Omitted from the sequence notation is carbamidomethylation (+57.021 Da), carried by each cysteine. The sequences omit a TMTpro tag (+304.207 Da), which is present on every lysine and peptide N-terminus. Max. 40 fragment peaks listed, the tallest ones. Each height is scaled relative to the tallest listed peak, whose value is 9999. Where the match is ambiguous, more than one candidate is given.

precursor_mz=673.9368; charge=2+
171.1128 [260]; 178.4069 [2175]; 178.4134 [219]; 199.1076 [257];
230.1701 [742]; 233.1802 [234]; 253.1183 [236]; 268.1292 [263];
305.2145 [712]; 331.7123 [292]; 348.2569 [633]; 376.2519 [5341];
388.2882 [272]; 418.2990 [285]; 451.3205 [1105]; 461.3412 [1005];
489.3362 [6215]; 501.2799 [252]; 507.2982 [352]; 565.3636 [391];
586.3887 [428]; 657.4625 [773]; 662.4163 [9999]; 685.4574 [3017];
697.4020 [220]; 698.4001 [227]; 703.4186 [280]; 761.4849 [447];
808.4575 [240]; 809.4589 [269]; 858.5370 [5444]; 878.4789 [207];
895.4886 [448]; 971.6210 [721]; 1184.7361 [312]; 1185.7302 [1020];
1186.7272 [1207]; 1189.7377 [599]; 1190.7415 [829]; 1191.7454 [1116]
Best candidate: AIPVPNK
Match probability: 99%
PTMs: only the fixed ones
Monoisotopic mass: 1345.8579 Da
Explained intensity: 74%
Protein: G2 and S phase-expressed protein 1 (GTSE1, Q9NYZ3)
Precursor neutral mass: 1345.859 Da
Residues whose order the peaks leave open: none
What each peak is: whole tag = 305.21 | a1 = 348.26 | b1 = 376.25 | y1 = 451.32 | a2 = 461.34 | b2 = 489.34 | y2 = 565.36 | b3 = 586.39 | a4 = 657.46 | y3 = 662.42 | b4 = 685.46 | y4 = 761.48 | y5 = 858.54 | y6 = 971.62

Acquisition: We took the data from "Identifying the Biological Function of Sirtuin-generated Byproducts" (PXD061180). The sample was sourced from Homo sapiens. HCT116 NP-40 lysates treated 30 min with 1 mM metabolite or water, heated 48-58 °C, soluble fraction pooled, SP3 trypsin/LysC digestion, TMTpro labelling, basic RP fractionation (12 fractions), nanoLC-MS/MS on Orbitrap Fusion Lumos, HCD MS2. Sample details: strain: HCT116; material: cell lysate; extract: soluble fraction after 48-58 °C heat gradient; multiplexed treatments: water control, O-acetyl-ADP-ribose, ADP-ribose, nicotinamide, NAD, AMP (1 mM each). Protease for the digest: trypsin. Note that the data were acquired on Orbitrap Fusion Lumos with HCD fragmentation.